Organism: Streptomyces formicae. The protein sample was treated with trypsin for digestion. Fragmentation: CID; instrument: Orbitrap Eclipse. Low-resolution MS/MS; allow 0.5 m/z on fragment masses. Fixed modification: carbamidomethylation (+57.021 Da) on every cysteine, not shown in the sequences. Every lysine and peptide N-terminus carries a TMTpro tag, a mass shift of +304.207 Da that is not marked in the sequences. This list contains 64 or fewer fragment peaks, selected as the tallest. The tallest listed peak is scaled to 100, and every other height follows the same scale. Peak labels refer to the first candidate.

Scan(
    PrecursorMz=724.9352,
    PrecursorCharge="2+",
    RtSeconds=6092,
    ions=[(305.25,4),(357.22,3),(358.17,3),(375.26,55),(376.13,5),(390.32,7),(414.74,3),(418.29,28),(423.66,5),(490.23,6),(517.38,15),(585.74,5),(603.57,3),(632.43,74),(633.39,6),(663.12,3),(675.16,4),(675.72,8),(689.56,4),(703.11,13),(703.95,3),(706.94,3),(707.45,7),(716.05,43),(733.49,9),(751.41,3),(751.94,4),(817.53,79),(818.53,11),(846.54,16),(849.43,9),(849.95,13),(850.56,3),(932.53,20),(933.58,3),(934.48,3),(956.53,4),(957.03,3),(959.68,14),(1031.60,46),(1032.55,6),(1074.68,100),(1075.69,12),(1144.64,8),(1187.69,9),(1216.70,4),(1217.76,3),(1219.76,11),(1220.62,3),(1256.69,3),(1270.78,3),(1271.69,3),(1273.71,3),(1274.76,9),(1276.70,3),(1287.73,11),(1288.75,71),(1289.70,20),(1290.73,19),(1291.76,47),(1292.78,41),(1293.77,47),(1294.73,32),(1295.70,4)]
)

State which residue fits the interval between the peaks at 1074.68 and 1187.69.
The match is leucine or isoleucine (L/I): gap 113.01, residue mass 113.08.

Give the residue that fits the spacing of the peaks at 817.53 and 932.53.
The observed gap, 115.00, agrees with the residue mass of aspartate (D), 115.03.

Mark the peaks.
375.26 [y3 +LSR], 490.23 [y4 +D], 817.53 [y7 +TLL], 932.53 [y8 +D], 1031.60 [y9 +V], 418.29 [b1 +L], 517.38 [b2 +V], 632.43 [b3 +D], 733.49 [b4 +T], 846.54 [b5 +L], 959.68 [b6 +L], 1074.68 [b7 +D], 1187.69 [b8 +L], 1274.76 [b9 +S], 357.22 [y3-H2O], 358.17 [y3-NH3], 1256.69 [b9-H2O], 390.32 [a1], 716.05 [precursor-H2O++], 376.13 [y3 13C], 633.39 [b3 13C], 818.53 [y7 13C], 933.58 [y8 13C], 1032.55 [y9 13C], 1075.69 [b7 13C]

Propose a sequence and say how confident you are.
LVDTLLDLSR
How sure: very strong, 99%

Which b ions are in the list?
b1, b2, b3, b4, b5, b6, b7, b8 and b9.